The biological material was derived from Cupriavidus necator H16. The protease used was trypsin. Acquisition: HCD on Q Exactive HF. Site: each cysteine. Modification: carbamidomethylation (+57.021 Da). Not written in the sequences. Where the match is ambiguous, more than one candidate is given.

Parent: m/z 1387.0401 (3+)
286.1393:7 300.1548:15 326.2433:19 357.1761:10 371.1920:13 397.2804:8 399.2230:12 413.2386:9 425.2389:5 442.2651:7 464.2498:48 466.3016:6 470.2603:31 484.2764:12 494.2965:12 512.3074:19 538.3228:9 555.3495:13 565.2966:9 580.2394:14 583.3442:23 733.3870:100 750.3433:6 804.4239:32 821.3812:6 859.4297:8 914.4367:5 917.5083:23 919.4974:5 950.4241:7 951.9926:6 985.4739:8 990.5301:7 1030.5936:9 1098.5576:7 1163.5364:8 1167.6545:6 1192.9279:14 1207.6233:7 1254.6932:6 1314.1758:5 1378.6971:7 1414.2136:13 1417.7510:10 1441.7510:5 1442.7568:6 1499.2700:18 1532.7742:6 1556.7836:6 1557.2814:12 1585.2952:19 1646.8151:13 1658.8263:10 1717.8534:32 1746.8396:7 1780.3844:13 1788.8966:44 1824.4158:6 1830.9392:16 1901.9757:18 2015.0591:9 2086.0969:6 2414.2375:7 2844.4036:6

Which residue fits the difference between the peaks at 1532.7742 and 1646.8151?
The peaks are 114.0409 apart, matching asparagine (N) with residue mass 114.0429.

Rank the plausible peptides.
{"VLLADAPYFGDGLAENVAEQALAIANDYSHILAPATPYGK": "99%"}

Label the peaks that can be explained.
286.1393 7 int DGL
300.1548 15 int LAD
326.2433 19 b3
357.1761 10 int DGLA
371.1920 13 int LADA
397.2804 8 b4
399.2230 12 n/a
413.2386 9 int LLAD
425.2389 5 n/a
442.2651 7 n/a
464.2498 48 y4
466.3016 6 n/a
470.2603 31 n/a
484.2764 12 n/a
494.2965 12 b5-H2O
512.3074 19 b5
538.3228 9 n/a
555.3495 13 a6
565.2966 9 y5
580.2394 14 int PYFGD
583.3442 23 b6
733.3870 100 y7
750.3433 6 n/a
804.4239 32 y8
821.3812 6 n/a
859.4297 8 y16(2+)
914.4367 5 n/a
917.5083 23 y9
919.4974 5 n/a
950.4241 7 n/a
951.9926 6 n/a
985.4739 8 n/a
990.5301 7 b9
1030.5936 9 y10
1098.5576 7 n/a
1163.5364 8 n/a
1167.6545 6 y11
1192.9279 14 n/a
1207.6233 7 y23(2+)
1254.6932 6 y12
1314.1758 5 y25(2+)
1378.6971 7 y26(2+)
1414.2136 13 y27(2+)
1417.7510 10 y13
1441.7510 5 n/a
1442.7568 6 n/a
1499.2700 18 y29(2+)
1532.7742 6 b15
1556.7836 6 y30(2+)
1557.2814 12 y30(2+) iso1
1585.2952 19 y31(2+)
1646.8151 13 b16
1658.8263 10 y32(2+)
1717.8534 32 y16
1746.8396 7 n/a
1780.3844 13 y34-NH3(2+)
1788.8966 44 y34(2+)
1824.4158 6 y35(2+)
1830.9392 16 y17
1901.9757 18 y18
2015.0591 9 y19
2086.0969 6 y20
2414.2375 7 y23
2844.4036 6 n/a

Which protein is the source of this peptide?
Electron transfer flavoprotein subunit alpha (fixB, Q0KDF9), residues 57 to 96.

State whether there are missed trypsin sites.
No missed sites.